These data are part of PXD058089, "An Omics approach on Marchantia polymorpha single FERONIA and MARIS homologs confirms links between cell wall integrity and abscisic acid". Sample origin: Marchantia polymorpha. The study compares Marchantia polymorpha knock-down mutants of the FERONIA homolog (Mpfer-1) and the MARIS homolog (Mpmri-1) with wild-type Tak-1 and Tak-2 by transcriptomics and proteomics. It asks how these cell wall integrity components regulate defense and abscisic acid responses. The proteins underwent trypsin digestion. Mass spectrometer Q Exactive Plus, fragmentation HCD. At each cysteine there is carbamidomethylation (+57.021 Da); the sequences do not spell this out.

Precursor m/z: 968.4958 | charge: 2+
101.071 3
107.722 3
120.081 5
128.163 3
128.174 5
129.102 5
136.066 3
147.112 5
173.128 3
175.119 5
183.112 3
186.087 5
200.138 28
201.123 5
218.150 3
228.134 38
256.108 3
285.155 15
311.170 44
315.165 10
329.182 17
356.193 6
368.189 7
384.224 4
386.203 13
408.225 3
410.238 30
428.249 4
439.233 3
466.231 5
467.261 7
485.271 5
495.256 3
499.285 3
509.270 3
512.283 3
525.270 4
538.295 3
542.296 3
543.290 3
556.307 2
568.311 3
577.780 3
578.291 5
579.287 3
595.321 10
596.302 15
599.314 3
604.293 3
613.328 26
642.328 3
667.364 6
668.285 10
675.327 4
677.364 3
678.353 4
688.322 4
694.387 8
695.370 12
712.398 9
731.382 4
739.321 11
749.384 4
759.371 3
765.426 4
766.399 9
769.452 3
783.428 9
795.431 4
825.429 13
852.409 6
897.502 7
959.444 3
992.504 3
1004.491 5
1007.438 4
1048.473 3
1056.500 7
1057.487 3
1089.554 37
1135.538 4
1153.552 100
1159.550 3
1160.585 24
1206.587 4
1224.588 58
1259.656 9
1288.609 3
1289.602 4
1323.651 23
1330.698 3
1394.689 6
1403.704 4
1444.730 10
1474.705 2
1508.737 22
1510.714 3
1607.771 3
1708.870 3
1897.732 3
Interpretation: NITVNAVAPGFIASDM[Oxidation]TAK
Match confidence: 99%
Modified residues: oxidation on M16 | Chemical formula: C84H138N22O28S | Calculated monoisotopic mass: 1934.9772 Da | Precursor error: -0.1 ppm | Matched intensity: 78% | Cleavages seen: 14 of 18 | Organism: Marchantia polymorpha
Assigned peaks: 120.081: immonium F, 129.102: y1-H2O, 147.112: y1, 186.087: int(NA), 200.138: a2, 201.123: y2-NH3, 218.150: y2, 228.134: b2, 285.155: int(VNA), 311.170: b3-H2O, 315.165: int(TVN), 329.182: b3, 356.193: int(NAVA), 384.224: int(VNAV), 386.203: int(TVNA), 410.238: b4-H2O, 428.249: b4, 466.231: y4, 525.270: b5-NH3, 542.296: b5, 595.321: b6-H2O, 596.302: b6-NH3, 604.293: y6-CH4SO, 613.328: b6, 668.285: y6, 675.327: y7-CH4SO, 694.387: b7-H2O, 695.370: b7-NH3, 712.398: b7, 739.321: y7, 765.426: b8-H2O, 766.399: b8-NH3, 783.428: b8, 852.409: y8, 992.504: y10-CH4SO, 1056.500: y10, 1089.554: y11-CH4SO, 1135.538: y11-H2O, 1153.552: y11, 1160.585: y12-CH4SO, 1206.587: y12-H2O, 1224.588: y12, 1259.656: y13-CH4SO, 1323.651: y13, 1330.698: y14-CH4SO, 1394.689: y14, 1444.730: y15-CH4SO, 1508.737: y15